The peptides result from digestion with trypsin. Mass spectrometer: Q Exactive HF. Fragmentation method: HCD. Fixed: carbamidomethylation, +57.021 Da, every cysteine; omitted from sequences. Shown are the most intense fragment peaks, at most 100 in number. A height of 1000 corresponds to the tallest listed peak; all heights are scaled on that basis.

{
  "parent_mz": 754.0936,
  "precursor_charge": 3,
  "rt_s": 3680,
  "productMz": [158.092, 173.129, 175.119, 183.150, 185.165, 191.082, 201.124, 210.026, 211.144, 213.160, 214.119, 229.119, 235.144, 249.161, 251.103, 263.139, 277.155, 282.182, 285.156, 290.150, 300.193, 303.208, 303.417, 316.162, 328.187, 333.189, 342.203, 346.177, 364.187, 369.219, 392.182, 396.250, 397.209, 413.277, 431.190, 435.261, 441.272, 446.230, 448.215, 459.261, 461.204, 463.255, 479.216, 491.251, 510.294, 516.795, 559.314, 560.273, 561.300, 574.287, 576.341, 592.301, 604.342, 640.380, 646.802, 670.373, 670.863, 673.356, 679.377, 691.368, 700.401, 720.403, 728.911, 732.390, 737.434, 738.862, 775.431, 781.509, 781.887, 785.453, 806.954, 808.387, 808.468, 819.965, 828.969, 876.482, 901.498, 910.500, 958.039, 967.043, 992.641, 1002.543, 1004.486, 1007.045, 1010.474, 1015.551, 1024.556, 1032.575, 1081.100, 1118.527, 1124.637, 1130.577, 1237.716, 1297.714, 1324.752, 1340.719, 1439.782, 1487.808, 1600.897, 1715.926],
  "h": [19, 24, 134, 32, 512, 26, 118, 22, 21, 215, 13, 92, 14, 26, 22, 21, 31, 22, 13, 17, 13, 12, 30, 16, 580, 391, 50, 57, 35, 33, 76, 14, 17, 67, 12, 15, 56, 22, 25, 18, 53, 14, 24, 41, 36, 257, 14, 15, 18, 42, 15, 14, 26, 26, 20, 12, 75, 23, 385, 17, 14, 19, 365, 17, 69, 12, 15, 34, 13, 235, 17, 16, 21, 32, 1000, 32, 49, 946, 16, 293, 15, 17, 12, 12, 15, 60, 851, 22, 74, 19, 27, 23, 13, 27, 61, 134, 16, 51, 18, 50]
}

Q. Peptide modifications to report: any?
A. No, nothing to report.

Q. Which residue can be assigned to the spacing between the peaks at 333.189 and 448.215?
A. With a residue mass of 115.027, aspartate (D) matches the gap of 115.026.

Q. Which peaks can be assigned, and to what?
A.
- 828.969: y15++
- 910.500: y16++
- 1024.556: y18++
- 328.187: b3
- 185.165: a2
- 333.189: y3
- 679.377: y12++
- 728.911: y13++
- 967.043: y17++
- 516.795: y9++
- 785.453: y14++
- 213.160: b2
- 1340.719: y12-NH3
- 175.119: y1
- 201.124: int. SI
- 229.119: int. ID
- 392.182: int. DLY
- 670.863: y12-NH3++
- 1081.100: y19++
- 413.277: a4
- 1015.551: y9-NH3
- 346.177: int. LYS-H2O
- 441.272: b4
- 342.203: int. IDL
- 901.498: y16-H2O++
- 364.187: int. LYS
- 876.482: y8
- 819.965: y15-H2O++
- 183.150: int. PI-CO
- 277.155: int. LY
- 249.161: int. LY-CO
- 448.215: y4
- 173.129: int. SI-CO
- 479.216: int. DLYS
- 673.356: b6-H2O
- 1130.577: y10-NH3
- 1032.575: y9
- 251.103: int. YS
- 211.144: int. PI
- 158.092: y1-NH3
- 720.403: y13-NH3++
- 561.300: y5
- 691.368: b6
- 316.162: y3-NH3
- 1439.782: y13-NH3
- 958.039: y17-H2O++
- 775.431: y7
- 463.255: int. YSIV
- 300.193: a3
- 670.373: y12-H2O++
- 431.190: y4-NH3

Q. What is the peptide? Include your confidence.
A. VIDLYSIVPIDRTTLLDSAR
Reliability: very high
Competing matches: none

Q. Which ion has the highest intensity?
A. The peak at m/z 828.969 is y15++: the last 15 residues (SIVPIDRTTLLDSAR), charge 2+.

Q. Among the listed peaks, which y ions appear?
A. y1, y3, y4, y5, y7, y8, y9, y12, y13, y14, y15, y16, y17, y18 and y19.

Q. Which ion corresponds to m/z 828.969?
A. The annotation at m/z 828.969 is y15++, which stands for the last 15 residues (SIVPIDRTTLLDSAR), charge 2+.

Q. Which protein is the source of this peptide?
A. Transketolase (tktA, A0A0S4KS21), residues 532 to 551.